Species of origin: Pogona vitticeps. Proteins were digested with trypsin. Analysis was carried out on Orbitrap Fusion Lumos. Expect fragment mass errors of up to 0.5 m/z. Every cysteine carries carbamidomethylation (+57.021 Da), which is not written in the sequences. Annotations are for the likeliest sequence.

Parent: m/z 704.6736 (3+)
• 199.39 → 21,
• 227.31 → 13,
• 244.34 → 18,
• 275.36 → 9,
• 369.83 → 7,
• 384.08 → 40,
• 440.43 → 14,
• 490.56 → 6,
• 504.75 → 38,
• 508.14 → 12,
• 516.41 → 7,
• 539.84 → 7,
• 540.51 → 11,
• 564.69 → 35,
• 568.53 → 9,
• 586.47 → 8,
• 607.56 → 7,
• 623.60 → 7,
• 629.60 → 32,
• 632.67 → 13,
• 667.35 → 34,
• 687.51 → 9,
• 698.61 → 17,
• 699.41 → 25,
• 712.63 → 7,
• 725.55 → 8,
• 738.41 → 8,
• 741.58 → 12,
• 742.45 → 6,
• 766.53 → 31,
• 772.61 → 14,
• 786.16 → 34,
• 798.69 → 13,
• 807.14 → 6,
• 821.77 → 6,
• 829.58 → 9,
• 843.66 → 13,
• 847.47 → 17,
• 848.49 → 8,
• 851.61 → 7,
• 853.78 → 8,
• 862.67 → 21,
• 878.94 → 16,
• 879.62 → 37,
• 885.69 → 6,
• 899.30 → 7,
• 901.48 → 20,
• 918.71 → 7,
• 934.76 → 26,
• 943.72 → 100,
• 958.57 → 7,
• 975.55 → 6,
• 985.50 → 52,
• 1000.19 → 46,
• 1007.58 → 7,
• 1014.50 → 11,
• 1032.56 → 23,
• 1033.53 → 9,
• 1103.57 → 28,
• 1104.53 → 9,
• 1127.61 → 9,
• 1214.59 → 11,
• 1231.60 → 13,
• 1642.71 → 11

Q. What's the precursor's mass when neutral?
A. 2110.999 Da, which is the difference m/z − 1.00728 multiplied by 3.

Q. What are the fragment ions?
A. b2 (227.31) | y2 (244.34) | b10++ (564.69) | y15+++ (586.47) | y16+++ (629.60) | y17+++ (667.35) | y6 (725.55) | y13++ (786.16) | y14++ (843.66) | y15++ (878.94) | b15++ (899.30) | y16++ (943.72) | y8 (985.50) | y17++ (1000.19) | b10 (1127.61)

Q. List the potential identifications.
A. ILEADKRGEDPYSCYAPK
Conf.: 0.99

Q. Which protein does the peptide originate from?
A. Cytochrome c oxidase subunit 5B, mitochondrial (COX5B, A0ABM5G0W0), residues 51 to 68.

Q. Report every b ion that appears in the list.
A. b2, b10 and b15.

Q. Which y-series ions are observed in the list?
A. y2, y6, y8, y13, y14, y15, y16 and y17.

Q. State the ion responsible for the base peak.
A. You are looking at y16++ at m/z 943.72, which corresponds to the last 16 residues (EADKRGEDPYSCYAPK), charge 2+.